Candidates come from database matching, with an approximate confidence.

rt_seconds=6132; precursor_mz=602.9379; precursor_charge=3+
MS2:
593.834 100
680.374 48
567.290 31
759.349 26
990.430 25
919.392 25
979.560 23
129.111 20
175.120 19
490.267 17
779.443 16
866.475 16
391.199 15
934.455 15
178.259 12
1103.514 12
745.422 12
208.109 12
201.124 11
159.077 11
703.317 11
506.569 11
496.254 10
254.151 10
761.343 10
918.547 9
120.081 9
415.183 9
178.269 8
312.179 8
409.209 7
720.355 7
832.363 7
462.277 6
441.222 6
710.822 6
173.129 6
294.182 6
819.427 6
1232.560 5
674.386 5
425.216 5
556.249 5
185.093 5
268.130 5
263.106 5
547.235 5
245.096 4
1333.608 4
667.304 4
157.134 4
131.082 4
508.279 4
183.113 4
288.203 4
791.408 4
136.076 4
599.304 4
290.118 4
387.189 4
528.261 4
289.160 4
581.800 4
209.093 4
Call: TGMPSTELASEFDEHR (confidence 0.99)
Modifications: none
Elemental formula: C75H115N21O29S
Theoretical neutral mass: 1805.7890 Da
Error: +1.6 ppm
Matched intensity: 30%
Bond coverage: 14 of 15
Protein: Probable glycosyltransferase protein (RHE_CH00766, Q2KC56)
Protein positions: 46-61
Protein's organism: Rhizobium etli
Neutral mass: 1805.792 Da
Fragment assignments: y1 = 175.120; y2 = 312.179; y3 = 441.222; y4 = 556.249; y5 = 703.317; y6 = 832.363; y7 = 919.392; y8 = 990.430; y9 = 1103.514; y10 = 1232.560; y11 = 1333.608; y11^2 = 667.304; y12^2 = 710.822; y13^2 = 759.349; y13^3 = 506.569; b2 = 159.077; b3 = 290.118; a2 = 131.082; PSTE internal = 415.183; PSTELA internal = 599.304; imm F = 120.081

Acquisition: Taxon: Rhizobium etli CFN 42. Sample details: strain: CFN42; material: free-living cells; setting: free-living culture; time: 6 h growth; medium: minimal medium with ammonium chloride and succinate. The proteins underwent trypsin digestion. Instrument: LTQ; fragmentation: HCD.